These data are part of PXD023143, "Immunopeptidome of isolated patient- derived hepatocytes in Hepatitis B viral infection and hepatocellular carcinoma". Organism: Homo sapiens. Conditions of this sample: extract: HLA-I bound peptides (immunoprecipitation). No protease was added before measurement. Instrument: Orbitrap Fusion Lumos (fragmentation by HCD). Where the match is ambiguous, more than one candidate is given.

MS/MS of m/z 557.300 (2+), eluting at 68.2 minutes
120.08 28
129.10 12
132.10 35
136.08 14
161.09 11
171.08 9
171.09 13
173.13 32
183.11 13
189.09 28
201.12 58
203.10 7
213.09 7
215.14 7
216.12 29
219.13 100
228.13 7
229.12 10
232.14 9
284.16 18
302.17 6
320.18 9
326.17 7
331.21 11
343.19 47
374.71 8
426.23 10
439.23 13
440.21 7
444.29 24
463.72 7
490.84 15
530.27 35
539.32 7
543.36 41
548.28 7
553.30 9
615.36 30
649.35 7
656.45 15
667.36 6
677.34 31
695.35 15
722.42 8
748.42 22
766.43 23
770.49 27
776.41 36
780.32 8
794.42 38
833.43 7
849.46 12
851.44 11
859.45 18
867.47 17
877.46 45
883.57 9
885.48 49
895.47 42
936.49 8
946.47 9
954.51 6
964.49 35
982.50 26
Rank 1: EVYRFVTSI
Certainty: 99%
Close rivals: none
Mods: none
Formula: C52H80N12O15
Calculated monoisotopic mass: 1112.5866 Da
Explained intensity: 58%
Backbone bonds with an ion: 7 of 8
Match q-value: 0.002
Taxon: Homo sapiens
Measured neutral mass: 1112.585 Da
Order taken from the database: E1-V2
Fragment ions:
132.10  y1
219.13  y2
320.18  y3
722.42  y6
885.48  y7
229.12  b2
548.28  b4
695.35  b5
794.42  b6
895.47  b7
982.50  b8
302.17  y3-H2O
867.47  y7-H2O
530.27  b4-H2O
677.34  b5-H2O
776.41  b6-H2O
877.46  b7-H2O
439.23  b7-H2O++
964.49  b8-H2O
201.12  a2
667.36  a5
766.43  a6
954.51  a8
161.09  int. TS-CO
171.08  int. TS-H2O
189.09  int. TS
120.08  imm F
136.08  imm Y